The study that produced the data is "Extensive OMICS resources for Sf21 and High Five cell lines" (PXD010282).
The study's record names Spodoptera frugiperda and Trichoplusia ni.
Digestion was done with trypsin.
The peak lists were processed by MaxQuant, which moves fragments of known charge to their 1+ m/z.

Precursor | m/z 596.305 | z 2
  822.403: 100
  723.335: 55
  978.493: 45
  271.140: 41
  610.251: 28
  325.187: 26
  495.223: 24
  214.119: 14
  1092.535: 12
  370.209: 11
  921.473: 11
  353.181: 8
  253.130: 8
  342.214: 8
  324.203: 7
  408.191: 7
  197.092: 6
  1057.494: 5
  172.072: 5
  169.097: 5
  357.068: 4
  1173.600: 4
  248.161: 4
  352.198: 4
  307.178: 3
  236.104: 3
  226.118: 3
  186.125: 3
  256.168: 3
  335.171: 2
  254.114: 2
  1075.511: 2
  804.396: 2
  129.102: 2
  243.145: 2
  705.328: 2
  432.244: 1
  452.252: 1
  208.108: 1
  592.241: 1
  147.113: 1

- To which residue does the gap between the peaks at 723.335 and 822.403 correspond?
  They sit 99.068 apart, and that matches valine (V) (residue mass 99.068).

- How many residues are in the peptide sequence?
  The peptide has 11 residues.

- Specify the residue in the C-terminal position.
  It is lysine (K).

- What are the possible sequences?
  {"VNGVVLDSC(cam)TK": "confident, 99%"}

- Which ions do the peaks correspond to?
  129.102 y1-H2O; 147.113 y1; 172.072 internal NG; 186.125 a2; 197.092 b2-NH3; 214.119 b2; 243.145 a3; 248.161 y2; 253.130 b3-H2O; 254.114 b3-NH3; 256.168 internal GVV; 271.140 b3; 342.214 a4; 352.198 b4-H2O; 353.181 b4-NH3; 370.209 b4; 408.191 y3; 452.252 b5-NH3; 495.223 y4; 592.241 y5-H2O; 610.251 y5; 705.328 y6-H2O; 723.335 y6; 804.396 y7-H2O; 822.403 y7; 921.473 y8; 978.493 y9; 1075.511 y10-NH3; 1092.535 y10

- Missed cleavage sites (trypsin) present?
  Missed sites: 0.

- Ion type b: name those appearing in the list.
  b2, b3 and b4.

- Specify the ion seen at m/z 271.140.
  The ion b3 gives the peak at m/z 271.140; it corresponds to the first 3 residues (VNG), charge 1+.

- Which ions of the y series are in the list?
  y1, y2, y3, y4, y5, y6, y7, y8, y9 and y10.